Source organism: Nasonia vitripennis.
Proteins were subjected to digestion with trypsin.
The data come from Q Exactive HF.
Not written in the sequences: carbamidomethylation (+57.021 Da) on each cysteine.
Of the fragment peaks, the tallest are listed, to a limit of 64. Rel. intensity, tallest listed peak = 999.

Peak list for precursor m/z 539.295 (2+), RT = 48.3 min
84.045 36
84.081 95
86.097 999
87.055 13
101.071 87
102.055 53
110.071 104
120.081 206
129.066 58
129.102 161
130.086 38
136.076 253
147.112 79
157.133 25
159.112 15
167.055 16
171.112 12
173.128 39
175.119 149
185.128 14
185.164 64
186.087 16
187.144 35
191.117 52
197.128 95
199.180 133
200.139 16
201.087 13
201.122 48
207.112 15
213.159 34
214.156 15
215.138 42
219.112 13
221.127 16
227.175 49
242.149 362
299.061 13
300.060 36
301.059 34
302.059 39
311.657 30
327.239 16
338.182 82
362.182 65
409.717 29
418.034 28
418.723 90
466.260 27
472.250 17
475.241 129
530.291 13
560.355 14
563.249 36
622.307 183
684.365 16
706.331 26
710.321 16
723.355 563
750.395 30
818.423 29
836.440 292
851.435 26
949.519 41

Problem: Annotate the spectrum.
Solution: y1+ +R at 175.119, y2+ +Y at 338.182, y3+ +H at 475.241, y4+ +F at 622.307, y4++ at 311.657, y5+ +T at 723.355, y5++ at 362.182, y6+ +L at 836.440, y6++ at 418.723, y7+ +L at 949.519, b2+ +GA at 129.066, b3+ +L at 242.149, y5-NH3+ at 706.331, y6-H2O+ at 818.423, y6-H2O++ at 409.717, y7-H2O++ at 466.260, a2+ at 101.071, a3+ at 214.156, precursor-H2O++ at 530.291, int. AL-CO at 157.133, int. AL at 185.128, int. LT-CO at 187.144, int. LT-H2O at 197.128, int. LL-CO at 199.180, int. LT at 215.138, int. LL at 227.175, L/I immonium at 86.097, H immonium at 110.071, F immonium at 120.081, Y immonium at 136.076

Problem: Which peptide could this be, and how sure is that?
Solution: {"GALLTFHYR": "confident"}